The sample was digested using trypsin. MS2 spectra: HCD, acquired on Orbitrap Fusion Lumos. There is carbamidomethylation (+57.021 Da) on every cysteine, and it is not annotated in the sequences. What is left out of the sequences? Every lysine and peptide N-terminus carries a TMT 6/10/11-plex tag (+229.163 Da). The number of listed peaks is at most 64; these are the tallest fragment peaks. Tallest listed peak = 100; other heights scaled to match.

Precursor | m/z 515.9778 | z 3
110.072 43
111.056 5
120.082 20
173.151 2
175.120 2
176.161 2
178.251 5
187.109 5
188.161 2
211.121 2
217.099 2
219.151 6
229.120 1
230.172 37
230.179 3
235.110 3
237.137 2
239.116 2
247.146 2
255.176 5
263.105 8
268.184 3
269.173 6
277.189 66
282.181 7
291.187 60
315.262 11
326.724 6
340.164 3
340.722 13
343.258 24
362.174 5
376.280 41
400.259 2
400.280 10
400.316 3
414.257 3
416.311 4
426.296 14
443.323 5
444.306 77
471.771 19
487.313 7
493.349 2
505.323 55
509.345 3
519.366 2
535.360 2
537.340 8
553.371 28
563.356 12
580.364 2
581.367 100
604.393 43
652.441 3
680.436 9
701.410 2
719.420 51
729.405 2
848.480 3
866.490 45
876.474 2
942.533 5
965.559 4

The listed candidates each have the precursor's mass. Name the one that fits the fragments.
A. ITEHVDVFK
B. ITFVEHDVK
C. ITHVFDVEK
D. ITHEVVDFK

C, ITHVFDVEK.

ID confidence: near certain, 99%
Assigned peaks:
* 376.280 = y(1)
* 505.323 = y(2)
* 604.393 = y(3)
* 719.420 = y(4)
* 866.490 = y(5)
* 965.559 = y(6)
* 343.258 = b(1)
* 444.306 = b(2)
* 581.367 = b(3)
* 291.187 = b(3)(2+)
* 680.436 = b(4)
* 340.722 = b(4)(2+)
* 414.257 = b(5)(2+)
* 942.533 = b(6)
* 471.771 = b(6)(2+)
* 487.313 = y(2)-H2O
* 701.410 = y(4)-H2O
* 848.480 = y(5)-H2O
* 426.296 = b(2)-H2O
* 563.356 = b(3)-H2O
* 282.181 = b(3)-H2O(2+)
* 315.262 = a(1)
* 416.311 = a(2)
* 553.371 = a(3)
* 652.441 = a(4)
* 211.121 = int(TH-CO)
* 219.151 = int(VF-CO)
* 229.120 = int(VE)
* 235.110 = int(FD-CO)
* 237.137 = int(HV)
* 239.116 = int(TH)
* 247.146 = int(VF)
* 263.105 = int(FD)
* 362.174 = int(VFD)
* 110.072 = H immonium
* 120.082 = F immonium
* 230.172 = tag ion